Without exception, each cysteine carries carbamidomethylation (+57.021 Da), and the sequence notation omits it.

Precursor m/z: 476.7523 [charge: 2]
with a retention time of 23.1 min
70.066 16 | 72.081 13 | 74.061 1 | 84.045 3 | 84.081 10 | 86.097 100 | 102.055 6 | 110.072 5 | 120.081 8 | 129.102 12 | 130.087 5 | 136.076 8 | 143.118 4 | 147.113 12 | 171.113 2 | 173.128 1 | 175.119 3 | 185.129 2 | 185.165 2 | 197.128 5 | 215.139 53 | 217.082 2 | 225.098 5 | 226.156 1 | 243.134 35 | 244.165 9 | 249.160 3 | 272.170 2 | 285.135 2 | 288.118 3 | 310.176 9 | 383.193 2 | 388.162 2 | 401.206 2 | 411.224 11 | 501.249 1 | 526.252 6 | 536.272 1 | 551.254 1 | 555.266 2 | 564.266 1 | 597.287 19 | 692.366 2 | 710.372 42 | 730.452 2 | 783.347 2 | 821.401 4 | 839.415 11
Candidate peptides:
#1 LEIADTYK - near certain
Formula: C43H69N9O15
Calculated mass: 951.4913 Da
Precursor error: -1.3 ppm
Backbone bonds with an ion: 7 of 7
Peak assignments:
86.097	immonium L/I
215.139	a2
710.372	y6
243.134	b2
597.287	y5
147.113	y1
129.102	y1-H2O
839.415	y7
411.224	y3
84.081	immonium K-NH3
310.176	y2
136.076	immonium Y
526.252	y4
102.055	immonium E
130.087	y1-NH3
821.401	y7-H2O
84.045	immonium E-H2O
288.118	ADT internal
692.366	y6-H2O
185.129	IA internal
217.082	DT internal
401.206	IADT internal
74.061	immonium T

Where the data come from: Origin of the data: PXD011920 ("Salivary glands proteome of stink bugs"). The sample: material: salivary glands (mature females); extract: soluble protein, trypsin digest. The proteins were cleaved with trypsin. Note that the instrument was Q Exactive Plus.